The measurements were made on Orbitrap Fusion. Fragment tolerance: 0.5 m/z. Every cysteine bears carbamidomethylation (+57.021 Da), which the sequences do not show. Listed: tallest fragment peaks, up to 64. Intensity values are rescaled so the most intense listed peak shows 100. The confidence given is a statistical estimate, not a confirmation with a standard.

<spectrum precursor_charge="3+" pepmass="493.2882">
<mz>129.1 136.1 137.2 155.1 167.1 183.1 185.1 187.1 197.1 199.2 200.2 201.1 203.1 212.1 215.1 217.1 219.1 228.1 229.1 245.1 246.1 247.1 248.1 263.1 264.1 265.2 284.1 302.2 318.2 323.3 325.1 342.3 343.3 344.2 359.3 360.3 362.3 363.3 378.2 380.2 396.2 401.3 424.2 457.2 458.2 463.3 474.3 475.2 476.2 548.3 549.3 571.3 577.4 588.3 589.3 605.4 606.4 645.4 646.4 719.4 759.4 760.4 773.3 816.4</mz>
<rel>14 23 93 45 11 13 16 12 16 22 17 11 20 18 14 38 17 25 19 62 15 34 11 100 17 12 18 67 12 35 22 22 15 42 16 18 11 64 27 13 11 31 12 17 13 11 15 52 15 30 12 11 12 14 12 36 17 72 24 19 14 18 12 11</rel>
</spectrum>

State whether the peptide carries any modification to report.
Yes. Modification entry: a heavy SILAC label on K1 and a heavy SILAC label on K12.

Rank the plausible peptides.
K[Label:13C(6)15N(2)]QININNPFVFK[Label:13C(6)15N(2)] (prob. 0.99)

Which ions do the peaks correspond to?
y1-H2O (137.2) | y1 (155.1) | b2-H2O or b4 2+ (247.1) | y2-H2O (284.1) | y2 (302.2) | y5 2+ (323.3) | b6 2+ or b3-H2O (360.3) | b3 (378.2) | y6 2+ (380.2) | y3 (401.3) | b4-H2O (474.3) | b4-NH3 (475.2) | b4-NH3 13C (476.2) | y4 (548.3) | y4 13C (549.3) | a5 (577.4) | b5 (605.4) | b5 13C (606.4) | y5 (645.4) | y5 13C (646.4) | b6 (719.4) | y6 (759.4)